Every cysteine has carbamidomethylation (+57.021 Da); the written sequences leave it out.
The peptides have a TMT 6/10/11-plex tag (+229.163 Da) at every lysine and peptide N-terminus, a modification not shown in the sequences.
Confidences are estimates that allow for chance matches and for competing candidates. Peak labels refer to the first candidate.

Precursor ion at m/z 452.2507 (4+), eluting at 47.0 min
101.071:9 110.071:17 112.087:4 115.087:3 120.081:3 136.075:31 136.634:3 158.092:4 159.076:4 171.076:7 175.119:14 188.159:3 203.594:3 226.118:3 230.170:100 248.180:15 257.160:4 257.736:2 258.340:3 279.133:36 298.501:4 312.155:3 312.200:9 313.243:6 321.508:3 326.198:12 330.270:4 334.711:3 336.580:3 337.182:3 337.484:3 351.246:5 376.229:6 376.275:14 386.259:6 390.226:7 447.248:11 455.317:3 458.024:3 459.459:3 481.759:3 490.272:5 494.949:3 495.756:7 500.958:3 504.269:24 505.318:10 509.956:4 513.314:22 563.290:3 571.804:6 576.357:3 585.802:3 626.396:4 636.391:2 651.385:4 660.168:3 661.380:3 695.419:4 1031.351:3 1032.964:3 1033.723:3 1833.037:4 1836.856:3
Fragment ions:
y_2: 279.133
y_3: 636.391
b_4: 651.385
b_4²⁺: 326.198
b_5²⁺: 390.226
b_6²⁺: 447.248
b_6³⁺: 298.501
b_7²⁺: 504.269
b_8²⁺: 585.802
b_9³⁺: 509.956
b_7-NH3²⁺: 495.756
immonium Q: 101.071
immonium H: 110.071
immonium Y: 136.075
cleaved tag: 230.170
Best candidate: R[Methyl]GGHQNNYKPY
Reliability: 0.85
Alternative assignments: other - 0.15
PTMs: methylation on R1 | Error: -0.1 ppm | Matched intensity: 53% | Bond coverage: 6 of 10 | Organism: Mus musculus | Measured neutral mass: 1804.974 Da | Order not fixed by the main ion series: R1-H4, P10-Y11

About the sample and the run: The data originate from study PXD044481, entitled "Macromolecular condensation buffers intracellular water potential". Sample organism: Mus musculus. Sample details: material: primary lung fibroblasts; tmt channels: control, hypoosmotic, hyperosmotic, low temperature, high temperature (duplicates) mixed in one run. Cleaved with trypsin. Data were collected with HCD fragmentation on Q Exactive.